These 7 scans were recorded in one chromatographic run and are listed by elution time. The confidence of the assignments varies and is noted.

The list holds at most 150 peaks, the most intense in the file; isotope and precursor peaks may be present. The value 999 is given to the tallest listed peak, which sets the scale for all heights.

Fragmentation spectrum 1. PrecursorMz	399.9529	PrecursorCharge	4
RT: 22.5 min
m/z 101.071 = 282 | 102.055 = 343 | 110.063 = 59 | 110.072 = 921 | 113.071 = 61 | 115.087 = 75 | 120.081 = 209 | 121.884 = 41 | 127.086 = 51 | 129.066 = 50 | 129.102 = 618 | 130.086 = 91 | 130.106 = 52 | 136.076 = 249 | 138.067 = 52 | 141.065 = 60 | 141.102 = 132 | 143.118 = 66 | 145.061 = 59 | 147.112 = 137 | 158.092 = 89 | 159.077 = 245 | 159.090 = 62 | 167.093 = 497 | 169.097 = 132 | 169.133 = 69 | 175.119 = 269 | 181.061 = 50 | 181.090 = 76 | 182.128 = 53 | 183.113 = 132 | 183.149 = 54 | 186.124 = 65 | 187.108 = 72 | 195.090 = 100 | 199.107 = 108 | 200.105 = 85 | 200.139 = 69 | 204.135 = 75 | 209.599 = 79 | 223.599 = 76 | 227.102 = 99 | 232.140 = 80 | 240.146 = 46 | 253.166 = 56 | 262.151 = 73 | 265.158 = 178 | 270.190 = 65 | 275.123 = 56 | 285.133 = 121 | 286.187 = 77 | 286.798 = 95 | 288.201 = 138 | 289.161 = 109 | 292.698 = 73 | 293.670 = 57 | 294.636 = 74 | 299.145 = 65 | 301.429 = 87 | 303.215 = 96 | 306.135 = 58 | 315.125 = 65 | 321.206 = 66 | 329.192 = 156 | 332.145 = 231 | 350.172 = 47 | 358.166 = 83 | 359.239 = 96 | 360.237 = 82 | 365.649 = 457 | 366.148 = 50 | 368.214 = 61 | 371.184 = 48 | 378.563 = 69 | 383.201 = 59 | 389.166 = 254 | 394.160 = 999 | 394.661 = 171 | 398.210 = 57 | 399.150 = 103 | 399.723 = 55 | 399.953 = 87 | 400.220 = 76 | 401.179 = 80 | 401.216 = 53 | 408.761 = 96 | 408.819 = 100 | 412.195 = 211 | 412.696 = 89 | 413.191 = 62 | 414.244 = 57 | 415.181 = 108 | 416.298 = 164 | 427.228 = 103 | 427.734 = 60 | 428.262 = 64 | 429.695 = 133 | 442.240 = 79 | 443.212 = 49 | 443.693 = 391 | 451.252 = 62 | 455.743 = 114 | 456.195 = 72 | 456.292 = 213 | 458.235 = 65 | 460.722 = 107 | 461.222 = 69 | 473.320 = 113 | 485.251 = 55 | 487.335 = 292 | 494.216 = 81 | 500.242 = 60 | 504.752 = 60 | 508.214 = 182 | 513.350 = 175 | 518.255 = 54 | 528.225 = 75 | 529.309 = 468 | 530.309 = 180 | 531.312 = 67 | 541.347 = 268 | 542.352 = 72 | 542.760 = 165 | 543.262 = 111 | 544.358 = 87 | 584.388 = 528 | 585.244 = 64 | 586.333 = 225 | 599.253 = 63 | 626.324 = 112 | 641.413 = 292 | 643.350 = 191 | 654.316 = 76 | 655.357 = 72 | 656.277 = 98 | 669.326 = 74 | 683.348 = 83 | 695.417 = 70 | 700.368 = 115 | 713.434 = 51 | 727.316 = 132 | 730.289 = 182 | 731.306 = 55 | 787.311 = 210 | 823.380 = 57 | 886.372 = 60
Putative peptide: [Carbamidomethyl]-AFHNEAQVNPERK
Probability correct: 45%
Alternative assignments: AFH[Carbamidomethyl]NEAQVNPERK [25%]
The fragments leave the site open.
Peak assignments (top candidate):
101.071	a1
102.055	immonium E
110.072	immonium H
120.081	immonium F
129.066	b1
129.102	y1-H2O
130.086	y1-NH3
130.106	y1-H2O iso1
147.112	y1
265.158	y4 2+
286.187	y2-NH3
303.215	y2
399.953	prec 4+
413.191	b3
414.244	y3-H2O
427.228	y7-NH3 2+
427.734	y7-NH3 2+ iso1
529.309	y4
530.309	y4 iso1
531.312	y4 iso2
626.324	y5-NH3
643.350	y5
656.277	b5
727.316	b6

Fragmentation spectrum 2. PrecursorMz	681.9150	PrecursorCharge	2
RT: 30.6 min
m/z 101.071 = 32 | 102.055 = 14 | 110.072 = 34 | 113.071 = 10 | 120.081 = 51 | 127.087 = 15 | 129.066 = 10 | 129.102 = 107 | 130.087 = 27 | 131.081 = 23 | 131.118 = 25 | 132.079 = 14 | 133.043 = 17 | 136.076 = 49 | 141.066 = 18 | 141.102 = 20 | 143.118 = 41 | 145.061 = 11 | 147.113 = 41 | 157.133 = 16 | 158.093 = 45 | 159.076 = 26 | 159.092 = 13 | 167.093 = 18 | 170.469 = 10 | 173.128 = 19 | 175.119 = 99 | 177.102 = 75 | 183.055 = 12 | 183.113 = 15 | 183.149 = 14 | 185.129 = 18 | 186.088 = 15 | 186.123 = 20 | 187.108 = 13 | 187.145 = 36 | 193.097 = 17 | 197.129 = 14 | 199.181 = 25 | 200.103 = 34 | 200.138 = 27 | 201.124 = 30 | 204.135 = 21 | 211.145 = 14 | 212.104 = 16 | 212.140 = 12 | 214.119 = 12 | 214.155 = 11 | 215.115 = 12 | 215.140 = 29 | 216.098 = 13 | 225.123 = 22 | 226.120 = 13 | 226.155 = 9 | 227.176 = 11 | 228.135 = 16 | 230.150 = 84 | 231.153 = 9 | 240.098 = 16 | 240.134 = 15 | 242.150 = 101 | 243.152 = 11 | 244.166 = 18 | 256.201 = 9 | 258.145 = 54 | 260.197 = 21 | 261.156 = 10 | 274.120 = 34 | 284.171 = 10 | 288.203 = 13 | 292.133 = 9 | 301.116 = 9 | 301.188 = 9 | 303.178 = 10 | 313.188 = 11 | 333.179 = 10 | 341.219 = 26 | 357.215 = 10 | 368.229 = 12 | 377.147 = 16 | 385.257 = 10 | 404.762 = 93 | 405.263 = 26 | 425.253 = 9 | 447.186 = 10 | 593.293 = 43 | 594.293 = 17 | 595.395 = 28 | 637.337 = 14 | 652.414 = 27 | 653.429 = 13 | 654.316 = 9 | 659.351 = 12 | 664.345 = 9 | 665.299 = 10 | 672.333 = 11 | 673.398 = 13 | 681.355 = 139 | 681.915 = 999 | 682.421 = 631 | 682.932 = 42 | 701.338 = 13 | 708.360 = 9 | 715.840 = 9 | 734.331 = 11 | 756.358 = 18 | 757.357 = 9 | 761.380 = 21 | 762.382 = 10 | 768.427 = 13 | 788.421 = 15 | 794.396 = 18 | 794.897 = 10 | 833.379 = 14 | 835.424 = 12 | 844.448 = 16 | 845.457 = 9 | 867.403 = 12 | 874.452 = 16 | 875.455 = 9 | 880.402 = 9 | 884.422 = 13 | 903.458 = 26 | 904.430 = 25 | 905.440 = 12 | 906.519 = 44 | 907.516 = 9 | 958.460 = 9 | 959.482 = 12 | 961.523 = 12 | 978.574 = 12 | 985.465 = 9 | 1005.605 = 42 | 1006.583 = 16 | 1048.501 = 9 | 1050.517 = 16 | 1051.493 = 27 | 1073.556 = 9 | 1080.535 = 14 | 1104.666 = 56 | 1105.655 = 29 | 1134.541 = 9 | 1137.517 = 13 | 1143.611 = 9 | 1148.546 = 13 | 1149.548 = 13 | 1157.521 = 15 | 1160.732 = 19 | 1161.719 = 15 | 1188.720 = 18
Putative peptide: none found

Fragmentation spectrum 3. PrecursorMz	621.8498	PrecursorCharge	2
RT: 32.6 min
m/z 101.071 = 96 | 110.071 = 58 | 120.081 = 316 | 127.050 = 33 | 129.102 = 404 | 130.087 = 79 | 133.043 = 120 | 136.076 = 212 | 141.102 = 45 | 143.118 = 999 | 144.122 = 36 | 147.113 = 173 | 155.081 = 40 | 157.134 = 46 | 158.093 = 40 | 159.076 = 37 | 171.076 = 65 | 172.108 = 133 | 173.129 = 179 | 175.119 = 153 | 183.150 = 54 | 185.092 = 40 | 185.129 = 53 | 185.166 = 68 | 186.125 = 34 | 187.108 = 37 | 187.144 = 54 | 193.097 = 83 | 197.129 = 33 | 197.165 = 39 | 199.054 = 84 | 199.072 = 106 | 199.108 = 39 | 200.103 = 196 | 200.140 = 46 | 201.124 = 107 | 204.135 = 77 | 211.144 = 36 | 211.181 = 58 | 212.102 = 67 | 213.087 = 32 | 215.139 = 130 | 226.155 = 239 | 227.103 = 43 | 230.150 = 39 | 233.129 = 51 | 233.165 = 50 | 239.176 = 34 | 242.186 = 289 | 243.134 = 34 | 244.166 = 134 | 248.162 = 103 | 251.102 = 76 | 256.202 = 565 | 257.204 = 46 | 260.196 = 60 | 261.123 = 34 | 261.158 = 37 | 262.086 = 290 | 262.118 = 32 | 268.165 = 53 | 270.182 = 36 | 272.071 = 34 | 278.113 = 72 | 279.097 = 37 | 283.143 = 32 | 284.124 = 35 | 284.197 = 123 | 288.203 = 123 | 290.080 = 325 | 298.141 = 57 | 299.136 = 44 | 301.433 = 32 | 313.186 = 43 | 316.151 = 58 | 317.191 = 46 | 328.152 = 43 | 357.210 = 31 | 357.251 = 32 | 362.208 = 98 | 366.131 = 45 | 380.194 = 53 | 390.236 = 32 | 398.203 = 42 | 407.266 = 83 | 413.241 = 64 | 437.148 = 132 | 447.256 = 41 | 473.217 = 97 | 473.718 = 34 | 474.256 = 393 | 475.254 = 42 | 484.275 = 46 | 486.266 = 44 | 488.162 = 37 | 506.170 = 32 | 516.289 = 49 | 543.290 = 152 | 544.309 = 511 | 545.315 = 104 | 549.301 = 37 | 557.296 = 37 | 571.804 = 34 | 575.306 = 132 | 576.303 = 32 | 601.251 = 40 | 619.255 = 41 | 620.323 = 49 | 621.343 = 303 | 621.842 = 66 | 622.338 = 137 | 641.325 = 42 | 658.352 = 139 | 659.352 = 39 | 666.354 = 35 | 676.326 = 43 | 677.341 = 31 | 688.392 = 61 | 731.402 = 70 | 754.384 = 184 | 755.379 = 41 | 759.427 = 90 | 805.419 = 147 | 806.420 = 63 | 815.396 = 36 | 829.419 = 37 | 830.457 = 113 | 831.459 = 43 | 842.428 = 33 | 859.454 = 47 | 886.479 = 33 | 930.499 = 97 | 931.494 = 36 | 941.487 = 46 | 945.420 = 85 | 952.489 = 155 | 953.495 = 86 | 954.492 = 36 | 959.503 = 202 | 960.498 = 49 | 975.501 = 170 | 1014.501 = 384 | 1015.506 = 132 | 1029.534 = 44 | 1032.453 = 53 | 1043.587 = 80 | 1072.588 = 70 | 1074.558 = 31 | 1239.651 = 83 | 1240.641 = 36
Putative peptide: [Carbamidomethyl]-LLEAAITPETK
Probability correct: 85%
Calculated monoisotopic mass: 1241.6867 Da; Mass error: -1.3 ppm; Bonds covered: 9 of 10
Peak assignments:
129.102	y1-H2O
130.087	y1-NH3
143.118	a1
144.122	a1 iso1
147.113	y1
230.150	y2-H2O
248.162	y2
256.202	a2
257.204	a2 iso1
284.197	b2
328.152	int(TPE)
413.241	b3
474.256	y4
484.275	b4
557.296	y5-H2O
575.306	y5
688.392	y6
759.427	y7
830.457	y8
831.459	y8 iso1
941.487	y9-H2O
959.503	y9
960.498	y9 iso1
1072.588	y10

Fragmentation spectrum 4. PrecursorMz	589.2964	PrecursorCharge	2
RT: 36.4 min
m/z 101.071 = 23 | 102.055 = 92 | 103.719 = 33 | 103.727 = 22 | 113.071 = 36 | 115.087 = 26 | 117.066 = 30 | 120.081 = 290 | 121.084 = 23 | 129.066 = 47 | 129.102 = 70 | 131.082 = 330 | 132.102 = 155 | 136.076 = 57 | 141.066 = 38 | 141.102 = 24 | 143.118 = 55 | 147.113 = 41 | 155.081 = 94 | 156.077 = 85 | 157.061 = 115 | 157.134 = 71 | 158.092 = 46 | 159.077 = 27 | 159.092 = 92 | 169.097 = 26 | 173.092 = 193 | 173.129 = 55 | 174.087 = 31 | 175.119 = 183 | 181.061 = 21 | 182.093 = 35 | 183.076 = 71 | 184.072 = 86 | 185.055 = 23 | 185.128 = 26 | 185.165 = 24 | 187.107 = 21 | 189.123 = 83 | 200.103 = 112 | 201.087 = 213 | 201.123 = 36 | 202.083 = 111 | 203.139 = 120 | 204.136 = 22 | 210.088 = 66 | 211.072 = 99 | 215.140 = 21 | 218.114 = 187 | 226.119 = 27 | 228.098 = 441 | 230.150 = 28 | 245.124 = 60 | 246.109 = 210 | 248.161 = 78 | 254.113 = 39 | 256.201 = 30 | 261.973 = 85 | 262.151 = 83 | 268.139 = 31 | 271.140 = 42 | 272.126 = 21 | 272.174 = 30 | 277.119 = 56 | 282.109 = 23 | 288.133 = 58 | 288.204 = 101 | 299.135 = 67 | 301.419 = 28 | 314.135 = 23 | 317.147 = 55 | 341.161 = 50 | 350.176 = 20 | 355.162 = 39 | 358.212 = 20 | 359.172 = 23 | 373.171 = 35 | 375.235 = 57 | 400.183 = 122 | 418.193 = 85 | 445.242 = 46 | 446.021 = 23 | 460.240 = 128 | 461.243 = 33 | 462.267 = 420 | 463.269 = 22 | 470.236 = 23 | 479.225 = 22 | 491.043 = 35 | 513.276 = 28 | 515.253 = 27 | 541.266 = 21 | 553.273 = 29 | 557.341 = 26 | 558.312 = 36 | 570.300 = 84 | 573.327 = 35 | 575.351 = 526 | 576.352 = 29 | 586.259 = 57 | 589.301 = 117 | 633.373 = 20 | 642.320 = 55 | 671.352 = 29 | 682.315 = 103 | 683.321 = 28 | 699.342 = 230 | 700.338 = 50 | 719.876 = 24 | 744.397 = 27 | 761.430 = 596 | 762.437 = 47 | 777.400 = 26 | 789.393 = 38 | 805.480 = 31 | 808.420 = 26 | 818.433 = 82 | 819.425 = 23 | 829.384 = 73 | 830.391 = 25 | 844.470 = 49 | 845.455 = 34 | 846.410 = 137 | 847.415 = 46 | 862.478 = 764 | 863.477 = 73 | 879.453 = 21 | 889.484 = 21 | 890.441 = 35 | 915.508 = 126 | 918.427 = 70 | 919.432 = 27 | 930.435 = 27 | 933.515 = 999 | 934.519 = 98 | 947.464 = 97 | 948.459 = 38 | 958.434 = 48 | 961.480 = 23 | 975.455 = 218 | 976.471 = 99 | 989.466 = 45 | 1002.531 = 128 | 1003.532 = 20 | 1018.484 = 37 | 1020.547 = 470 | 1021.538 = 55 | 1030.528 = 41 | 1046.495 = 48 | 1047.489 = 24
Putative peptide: QRID[Carbamidomethyl]EFEAL
Probability correct: 35%
Peak assignments:
101.071	a1
102.055	immonium E
120.081	immonium F
121.084	immonium F iso1
132.102	y1
185.128	y2-H2O
203.139	y2
268.139	b2-NH3
350.176	b5 2+
461.243	y4-H2O
479.225	b7-H2O 2+
553.273	b4-NH3
570.300	b4
671.352	a5
682.315	b5-NH3
683.321	b5-NH3 iso1
699.342	b5
829.384	b6-NH3
830.391	b6-NH3 iso1
846.410	b6
847.415	b6 iso1
947.464	a7
948.459	a7 iso1
958.434	b7-NH3
975.455	b7
1046.495	b8

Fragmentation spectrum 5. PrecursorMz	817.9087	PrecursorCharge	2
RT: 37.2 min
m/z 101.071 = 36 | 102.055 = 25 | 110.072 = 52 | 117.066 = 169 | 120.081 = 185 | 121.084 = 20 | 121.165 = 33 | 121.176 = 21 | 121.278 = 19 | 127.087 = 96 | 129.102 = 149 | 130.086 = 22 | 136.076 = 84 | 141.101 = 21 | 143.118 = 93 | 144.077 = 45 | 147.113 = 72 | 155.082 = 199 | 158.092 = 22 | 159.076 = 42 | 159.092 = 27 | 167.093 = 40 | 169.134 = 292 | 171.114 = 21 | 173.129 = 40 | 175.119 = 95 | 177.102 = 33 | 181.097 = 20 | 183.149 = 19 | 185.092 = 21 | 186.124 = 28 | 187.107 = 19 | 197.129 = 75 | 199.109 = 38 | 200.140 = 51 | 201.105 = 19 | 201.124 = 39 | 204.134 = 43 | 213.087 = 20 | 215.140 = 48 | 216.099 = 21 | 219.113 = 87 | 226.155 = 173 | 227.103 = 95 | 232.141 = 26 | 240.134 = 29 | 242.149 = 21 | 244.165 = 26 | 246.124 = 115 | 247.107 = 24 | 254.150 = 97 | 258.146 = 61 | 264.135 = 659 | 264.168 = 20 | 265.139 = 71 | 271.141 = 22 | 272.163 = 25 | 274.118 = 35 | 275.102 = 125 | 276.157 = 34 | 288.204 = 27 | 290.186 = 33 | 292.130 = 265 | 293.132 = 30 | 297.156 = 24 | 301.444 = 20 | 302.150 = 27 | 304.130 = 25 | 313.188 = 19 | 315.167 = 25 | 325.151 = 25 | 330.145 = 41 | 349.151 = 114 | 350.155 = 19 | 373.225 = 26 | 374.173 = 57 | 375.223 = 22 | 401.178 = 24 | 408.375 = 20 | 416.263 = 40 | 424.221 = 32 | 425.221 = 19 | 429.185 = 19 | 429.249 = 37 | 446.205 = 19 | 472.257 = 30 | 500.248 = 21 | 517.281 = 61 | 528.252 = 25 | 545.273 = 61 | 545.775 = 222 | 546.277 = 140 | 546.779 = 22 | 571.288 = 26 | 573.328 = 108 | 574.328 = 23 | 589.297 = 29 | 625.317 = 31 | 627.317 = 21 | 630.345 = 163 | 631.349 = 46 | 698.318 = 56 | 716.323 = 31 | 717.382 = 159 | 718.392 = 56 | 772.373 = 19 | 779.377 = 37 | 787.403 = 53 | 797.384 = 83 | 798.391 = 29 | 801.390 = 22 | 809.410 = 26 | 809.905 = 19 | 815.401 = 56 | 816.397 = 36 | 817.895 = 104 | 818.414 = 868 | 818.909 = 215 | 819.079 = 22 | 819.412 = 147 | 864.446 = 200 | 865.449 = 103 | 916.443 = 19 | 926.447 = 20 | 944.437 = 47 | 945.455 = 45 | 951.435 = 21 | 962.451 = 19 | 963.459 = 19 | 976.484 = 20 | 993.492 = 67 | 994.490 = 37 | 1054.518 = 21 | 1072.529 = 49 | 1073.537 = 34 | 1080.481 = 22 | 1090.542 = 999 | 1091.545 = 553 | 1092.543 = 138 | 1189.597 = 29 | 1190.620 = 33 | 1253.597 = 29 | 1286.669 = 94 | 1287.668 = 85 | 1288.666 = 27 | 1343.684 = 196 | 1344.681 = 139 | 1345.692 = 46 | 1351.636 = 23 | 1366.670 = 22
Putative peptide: [Carbamidomethyl]-SFGPVPEFSGPTVEK
Probability correct: 65%
Peak assignments:
102.055	immonium E
117.066	a1
120.081	immonium F
121.084	immonium F iso1
127.087	int(GP-CO)
129.102	y1-H2O
130.086	y1-NH3
147.113	y1
155.082	int(GP)
169.134	int(PV-CO)
171.114	int(PT-CO)
173.129	int(TV-CO)
181.097	int(PT-H2O)
197.129	int(PV)
199.109	int(PT)
201.124	int(TV)
227.103	int(PE)
254.150	int(GPV)
258.146	y2-H2O
264.135	a2
265.139	a2 iso1
274.118	b2-H2O
276.157	y2
292.130	b2
293.132	b2 iso1
302.150	int(FGP)
349.151	b3
350.155	b3 iso1
374.173	int(PEF)
375.223	y3
446.205	b4
517.281	a5
545.273	b5
545.775	y10 2+
546.277	y10 2+ iso1
546.779	y10 2+ iso2
573.328	y5
574.328	y5 iso1
630.345	y6
631.349	y6 iso1
717.382	y7
718.392	y7 iso1
864.446	y8
865.449	y8 iso1
993.492	y9
994.490	y9 iso1
1072.529	y10-H2O
1073.537	y10-H2O iso1
1090.542	y10
1091.545	y10 iso1
1092.543	y10 iso2
1286.669	y12
1287.668	y12 iso1
1288.666	y12 iso2
1343.684	y13
1344.681	y13 iso1
1345.692	y13 iso2

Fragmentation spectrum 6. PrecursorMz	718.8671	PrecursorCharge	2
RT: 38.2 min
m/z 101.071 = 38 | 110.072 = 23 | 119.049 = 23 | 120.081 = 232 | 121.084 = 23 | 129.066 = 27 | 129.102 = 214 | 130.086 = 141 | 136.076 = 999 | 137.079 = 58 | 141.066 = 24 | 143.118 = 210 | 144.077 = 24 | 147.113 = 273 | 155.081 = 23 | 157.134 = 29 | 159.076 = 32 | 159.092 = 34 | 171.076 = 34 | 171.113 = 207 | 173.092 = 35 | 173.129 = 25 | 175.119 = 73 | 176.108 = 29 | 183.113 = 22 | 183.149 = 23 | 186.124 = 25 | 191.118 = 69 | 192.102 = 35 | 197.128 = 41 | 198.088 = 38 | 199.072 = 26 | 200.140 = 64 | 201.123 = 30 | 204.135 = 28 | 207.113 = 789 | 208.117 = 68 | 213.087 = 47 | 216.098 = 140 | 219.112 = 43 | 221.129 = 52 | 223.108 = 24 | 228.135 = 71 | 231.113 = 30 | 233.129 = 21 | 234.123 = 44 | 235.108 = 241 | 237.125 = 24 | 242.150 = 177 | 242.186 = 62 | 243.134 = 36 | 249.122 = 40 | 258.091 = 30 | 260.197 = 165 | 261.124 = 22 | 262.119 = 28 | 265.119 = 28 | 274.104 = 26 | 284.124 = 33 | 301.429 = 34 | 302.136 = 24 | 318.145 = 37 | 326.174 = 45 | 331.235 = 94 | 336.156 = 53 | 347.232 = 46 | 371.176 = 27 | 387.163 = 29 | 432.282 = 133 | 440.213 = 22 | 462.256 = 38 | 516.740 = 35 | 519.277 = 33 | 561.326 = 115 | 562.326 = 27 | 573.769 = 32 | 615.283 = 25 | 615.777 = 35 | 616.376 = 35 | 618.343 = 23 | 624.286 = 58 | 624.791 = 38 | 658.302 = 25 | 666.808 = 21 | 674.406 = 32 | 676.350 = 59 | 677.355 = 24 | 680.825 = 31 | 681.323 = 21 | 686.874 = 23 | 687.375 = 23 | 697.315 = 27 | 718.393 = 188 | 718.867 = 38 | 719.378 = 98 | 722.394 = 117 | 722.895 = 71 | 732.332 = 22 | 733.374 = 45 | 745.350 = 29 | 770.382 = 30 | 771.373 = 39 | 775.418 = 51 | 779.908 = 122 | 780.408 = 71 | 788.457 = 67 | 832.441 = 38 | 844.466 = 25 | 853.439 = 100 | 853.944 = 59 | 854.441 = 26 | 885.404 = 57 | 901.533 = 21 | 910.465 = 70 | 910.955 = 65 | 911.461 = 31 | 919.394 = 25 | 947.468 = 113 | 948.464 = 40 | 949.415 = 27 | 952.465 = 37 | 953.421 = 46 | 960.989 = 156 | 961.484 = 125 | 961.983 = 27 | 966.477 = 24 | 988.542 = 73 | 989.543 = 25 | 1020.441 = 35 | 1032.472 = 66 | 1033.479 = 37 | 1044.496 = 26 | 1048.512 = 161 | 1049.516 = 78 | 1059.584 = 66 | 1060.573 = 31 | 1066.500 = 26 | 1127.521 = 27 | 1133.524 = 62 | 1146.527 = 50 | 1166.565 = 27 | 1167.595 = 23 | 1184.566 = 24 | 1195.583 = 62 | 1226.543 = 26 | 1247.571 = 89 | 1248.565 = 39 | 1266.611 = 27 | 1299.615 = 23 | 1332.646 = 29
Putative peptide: GLAFTD[Carbamidomethyl]VDVDSIK
Probability correct: 55%
Alternative assignments: GLAFTDVD[Carbamidomethyl]VDSIK [20%]
The fragments leave the site open.
Peak assignments (top candidate):
120.081	immonium F
121.084	immonium F iso1
129.102	y1-H2O
130.086	y1-NH3
143.118	a2
147.113	y1
171.113	b2
242.150	b3
242.186	y2-H2O
260.197	y2
284.124	int(VDS-H2O)
302.136	int(VDS)
347.232	y3
462.256	y4
561.326	y5
562.326	y5 iso1
676.350	y6
677.355	y6 iso1
718.867	prec 2+
775.418	y7
947.468	y8
948.464	y8 iso1
1048.512	y9
1049.516	y9 iso1
1195.583	y10
1266.611	y11

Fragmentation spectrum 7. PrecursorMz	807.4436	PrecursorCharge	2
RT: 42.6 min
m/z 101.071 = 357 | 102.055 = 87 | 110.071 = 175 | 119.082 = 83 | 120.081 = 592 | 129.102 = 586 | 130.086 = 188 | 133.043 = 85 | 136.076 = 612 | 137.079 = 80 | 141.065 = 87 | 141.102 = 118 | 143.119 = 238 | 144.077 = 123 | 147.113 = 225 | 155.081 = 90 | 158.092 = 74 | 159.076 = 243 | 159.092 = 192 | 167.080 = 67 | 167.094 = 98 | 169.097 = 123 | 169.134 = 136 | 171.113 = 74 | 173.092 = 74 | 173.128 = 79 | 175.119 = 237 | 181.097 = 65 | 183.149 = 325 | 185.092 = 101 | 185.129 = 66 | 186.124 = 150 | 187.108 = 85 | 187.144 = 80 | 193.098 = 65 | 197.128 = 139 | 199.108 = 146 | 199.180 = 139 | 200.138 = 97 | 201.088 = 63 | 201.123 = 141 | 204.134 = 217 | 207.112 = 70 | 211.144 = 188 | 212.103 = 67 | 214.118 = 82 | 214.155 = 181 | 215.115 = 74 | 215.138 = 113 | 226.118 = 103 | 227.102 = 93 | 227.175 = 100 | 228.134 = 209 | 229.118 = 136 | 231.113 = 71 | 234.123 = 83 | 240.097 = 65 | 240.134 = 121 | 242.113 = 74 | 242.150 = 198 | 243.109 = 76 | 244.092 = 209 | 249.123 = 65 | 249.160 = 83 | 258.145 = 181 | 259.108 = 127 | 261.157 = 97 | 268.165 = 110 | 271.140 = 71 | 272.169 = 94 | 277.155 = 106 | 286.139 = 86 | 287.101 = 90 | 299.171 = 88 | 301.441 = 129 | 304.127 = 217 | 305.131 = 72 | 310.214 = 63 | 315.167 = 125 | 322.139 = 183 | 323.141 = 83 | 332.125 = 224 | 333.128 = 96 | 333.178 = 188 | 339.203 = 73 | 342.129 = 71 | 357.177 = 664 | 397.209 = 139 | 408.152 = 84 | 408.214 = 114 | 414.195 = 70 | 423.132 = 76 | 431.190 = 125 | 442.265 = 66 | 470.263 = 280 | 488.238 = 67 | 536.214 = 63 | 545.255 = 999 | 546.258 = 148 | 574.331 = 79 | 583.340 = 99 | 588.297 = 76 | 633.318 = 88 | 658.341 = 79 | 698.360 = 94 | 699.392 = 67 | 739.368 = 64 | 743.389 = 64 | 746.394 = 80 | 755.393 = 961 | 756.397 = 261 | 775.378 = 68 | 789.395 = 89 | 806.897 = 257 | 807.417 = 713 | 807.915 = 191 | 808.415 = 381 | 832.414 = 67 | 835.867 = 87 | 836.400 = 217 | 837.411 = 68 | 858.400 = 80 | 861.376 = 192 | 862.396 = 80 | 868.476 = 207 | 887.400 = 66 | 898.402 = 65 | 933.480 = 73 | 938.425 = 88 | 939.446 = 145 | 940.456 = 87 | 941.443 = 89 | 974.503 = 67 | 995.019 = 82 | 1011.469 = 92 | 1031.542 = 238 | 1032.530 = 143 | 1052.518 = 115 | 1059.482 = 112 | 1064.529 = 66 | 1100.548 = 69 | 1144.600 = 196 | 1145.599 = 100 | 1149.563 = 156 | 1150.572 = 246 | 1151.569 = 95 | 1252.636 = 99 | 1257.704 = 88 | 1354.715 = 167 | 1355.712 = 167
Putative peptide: LDQLIYIPLPDE[Carbamidomethyl]K
Probability correct: 70%
Peak assignments:
101.071	immonium Q
129.102	y1-H2O
130.086	y1-NH3
136.076	immonium Y
137.079	immonium Y iso1
147.113	y1
201.123	a2
229.118	b2
315.167	y2-H2O
333.178	y2
357.177	b3
442.265	a4
470.263	b4
545.255	y4
546.258	y4 iso1
583.340	b5
658.341	y5
755.393	y6
756.397	y6 iso1
868.476	y7
1031.542	y8
1257.704	y10

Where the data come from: Sample source (organism): Equus caballus. Embryo samples concentrated on 10K Amicon filters, short SDS-PAGE, in-gel reduction, alkylation, LysC and trypsin digestion; nano-LC on a 50 cm C18 EasySpray column coupled to a Q Exactive HF-X, data-dependent acquisition, MaxQuant analysis. Proteolysis was carried out with trypsin. Fragmented by HCD.